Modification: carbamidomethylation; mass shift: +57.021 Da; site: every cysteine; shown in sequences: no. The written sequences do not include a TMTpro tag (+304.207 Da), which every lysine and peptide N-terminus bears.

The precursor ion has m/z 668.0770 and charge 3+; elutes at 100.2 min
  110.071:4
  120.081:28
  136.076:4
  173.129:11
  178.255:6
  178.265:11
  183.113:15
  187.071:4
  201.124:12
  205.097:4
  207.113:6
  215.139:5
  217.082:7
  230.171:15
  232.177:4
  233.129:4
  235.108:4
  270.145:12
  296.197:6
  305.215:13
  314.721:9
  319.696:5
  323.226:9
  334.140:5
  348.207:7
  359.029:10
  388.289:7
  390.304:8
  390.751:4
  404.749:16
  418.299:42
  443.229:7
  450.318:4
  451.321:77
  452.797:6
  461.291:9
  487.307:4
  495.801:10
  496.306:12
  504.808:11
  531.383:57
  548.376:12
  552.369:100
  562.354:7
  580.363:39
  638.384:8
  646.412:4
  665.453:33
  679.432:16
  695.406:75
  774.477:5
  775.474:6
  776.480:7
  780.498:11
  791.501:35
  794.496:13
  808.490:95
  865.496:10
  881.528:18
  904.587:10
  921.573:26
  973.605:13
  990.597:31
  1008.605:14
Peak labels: 451.321 y1 | 552.369 y2 | 665.453 y3 | 794.496 y4 | 881.528 y5 | 418.299 b1 | 638.384 b3 | 695.406 b4 | 808.490 b5 | 921.573 b6 | 1008.605 b7 | 776.480 y4-H2O | 990.597 b7-H2O | 390.304 a1 | 780.498 a5 | 173.129 internal LS-CO | 183.113 internal LS-H2O | 201.124 internal LS | 215.139 internal IT | 217.082 internal SE | 136.076 immonium Y | 305.215 intact tag
First choice: IYGGILSLSEITK (0.99)
Mods: only the fixed ones; Monoisotopic mass: 2001.2007 Da; Error: +4.2 ppm; Intensity explained: 58%; Bonds covered: 11 of 12; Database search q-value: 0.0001; From protein: Plasma kallikrein (Klkb1, P26262); Residues: 447-459; Protein's organism: Mus musculus; Residues the ladder does not order: Y2-G3

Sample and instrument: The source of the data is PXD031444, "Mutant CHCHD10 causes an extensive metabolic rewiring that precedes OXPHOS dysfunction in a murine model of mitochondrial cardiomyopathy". Organism: Mus musculus. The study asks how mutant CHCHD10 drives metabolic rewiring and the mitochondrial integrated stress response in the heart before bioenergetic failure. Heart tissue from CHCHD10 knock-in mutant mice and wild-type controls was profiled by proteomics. Conditions of this sample: material: heart. Enzyme used for proteolysis: trypsin. The peptide ions were fragmented by HCD; the mass spectrometer was Orbitrap Fusion Lumos.